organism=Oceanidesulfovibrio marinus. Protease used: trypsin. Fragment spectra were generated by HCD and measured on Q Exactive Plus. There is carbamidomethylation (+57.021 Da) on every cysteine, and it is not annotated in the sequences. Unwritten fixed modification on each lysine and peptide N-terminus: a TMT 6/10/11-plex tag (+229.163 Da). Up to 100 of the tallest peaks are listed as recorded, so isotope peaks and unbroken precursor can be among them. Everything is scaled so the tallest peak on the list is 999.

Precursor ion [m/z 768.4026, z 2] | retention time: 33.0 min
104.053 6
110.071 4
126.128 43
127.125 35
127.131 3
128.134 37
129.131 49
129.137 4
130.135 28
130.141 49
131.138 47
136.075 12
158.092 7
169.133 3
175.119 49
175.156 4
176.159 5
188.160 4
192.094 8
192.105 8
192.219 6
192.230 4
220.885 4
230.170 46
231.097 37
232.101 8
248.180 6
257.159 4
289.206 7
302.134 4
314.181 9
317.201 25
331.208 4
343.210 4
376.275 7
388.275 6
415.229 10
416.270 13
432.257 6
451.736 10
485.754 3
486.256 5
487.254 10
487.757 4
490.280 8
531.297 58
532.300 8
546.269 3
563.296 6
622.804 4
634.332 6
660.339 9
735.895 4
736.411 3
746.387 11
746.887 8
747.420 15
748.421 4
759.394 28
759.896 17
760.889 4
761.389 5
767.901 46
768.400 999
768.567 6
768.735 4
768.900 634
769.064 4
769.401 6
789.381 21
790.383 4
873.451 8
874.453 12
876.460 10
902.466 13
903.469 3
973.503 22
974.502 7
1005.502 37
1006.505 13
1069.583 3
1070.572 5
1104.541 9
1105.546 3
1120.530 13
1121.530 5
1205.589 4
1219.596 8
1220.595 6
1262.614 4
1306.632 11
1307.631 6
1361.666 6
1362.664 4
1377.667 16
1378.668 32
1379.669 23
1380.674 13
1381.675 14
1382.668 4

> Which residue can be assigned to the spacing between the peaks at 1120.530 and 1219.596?
The gap comes to 99.066. The residue that fits is valine (V), residue mass 99.068.

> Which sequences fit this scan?
SVDEELAMTGVR - firm, 99%

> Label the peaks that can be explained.
- 768.400: parent++
- 768.900: parent++ isotope
- 531.297: b3
- 129.131: reporter
- 175.119: y1
- 130.141: reporter
- 131.138: reporter
- 230.170: cleaved tag
- 126.128: reporter
- 1005.502: y9
- 128.134: reporter
- 127.125: reporter
- 759.394: parent-H2O++
- 130.135: reporter
- 317.201: b1
- 973.503: b7
- 789.381: b5
- 759.896: parent-H2O++ isotope
- 747.420: y7
- 1006.505: y9 isotope
- 1120.530: y10
- 902.466: b6
- 416.270: b2
- 876.460: y8
- 415.229: y4-NH3
- 1104.541: b8
- 314.181: y3-NH3
- 660.339: b4
- 532.300: b3 isotope
- 1219.596: y11
- 158.092: y1-NH3
- 974.502: b7 isotope
- 289.206: a1
- 104.053: imm(M)
- 388.275: a2
- 769.401: parent++ 2nd isotope
- 634.332: y6
- 563.296: y5
- 432.257: y4
- 1220.595: y11 isotope
- 761.389: a5
- 1121.530: y10 isotope
- 1262.614: b10
- 257.159: y2-NH3
- 331.208: y3
- 790.383: b5 isotope
- 1205.589: b9
- 129.137: reporter
- 748.421: y7 isotope
- 546.269: y5-NH3
- 903.469: b6 isotope
- 1105.546: b8 isotope
- 127.131: reporter

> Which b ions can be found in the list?
b1, b2, b3, b4, b5, b6, b7, b8, b9 and b10.

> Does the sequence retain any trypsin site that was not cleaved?
None were missed.